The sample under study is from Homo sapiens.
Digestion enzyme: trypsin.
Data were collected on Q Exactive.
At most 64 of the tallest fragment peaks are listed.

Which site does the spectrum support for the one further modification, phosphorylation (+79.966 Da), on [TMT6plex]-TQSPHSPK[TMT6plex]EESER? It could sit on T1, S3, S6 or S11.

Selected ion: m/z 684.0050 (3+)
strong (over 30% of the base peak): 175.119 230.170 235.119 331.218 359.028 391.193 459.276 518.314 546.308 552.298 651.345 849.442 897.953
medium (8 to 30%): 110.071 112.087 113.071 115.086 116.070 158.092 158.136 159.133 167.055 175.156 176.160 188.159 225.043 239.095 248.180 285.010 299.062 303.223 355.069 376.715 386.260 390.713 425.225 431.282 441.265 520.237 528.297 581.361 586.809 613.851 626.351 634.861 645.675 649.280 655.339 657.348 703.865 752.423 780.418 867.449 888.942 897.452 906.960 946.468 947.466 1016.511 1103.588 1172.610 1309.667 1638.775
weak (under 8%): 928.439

Fits S6, not S3: b5++ at 390.713, b3 at 546.308 and b5 at 780.418. It is S6, and not T1, that fits b1 at 331.218, b2 at 459.276 and b3 at 546.308. The evidence from y3 at 391.193, y7++ at 552.298 and y7 at 1103.588 fits S6 and not S11. Modified at S6: [TMT6plex]-TQSPHS[Phospho]PK[TMT6plex]EESER.

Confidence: very strong, 99%
Ion assignments:
m/z 110.071: imm. H
m/z 112.087: imm. R-NH3
m/z 158.092: y1-NH3
m/z 175.119: y1
m/z 230.170: intact tag
m/z 235.119: internal PH
m/z 303.223: a1
m/z 331.218: b1
m/z 390.713: b5++
m/z 391.193: y3
m/z 425.225: b6-H3PO4++
m/z 431.282: a2
m/z 441.265: b2-H2O
m/z 459.276: b2
m/z 518.314: a3
m/z 520.237: y4
m/z 528.297: b3-H2O
m/z 546.308: b3
m/z 552.298: y7++
m/z 586.809: y8-H3PO4++
m/z 649.280: y5
m/z 651.345: precursor-H3PO4+++
m/z 655.339: y9-H3PO4++
m/z 703.865: y10-H3PO4++
m/z 752.423: a5
m/z 780.418: b5
m/z 849.442: b6-H3PO4
m/z 1103.588: y7
m/z 1172.610: y8-H3PO4
m/z 1309.667: y9-H3PO4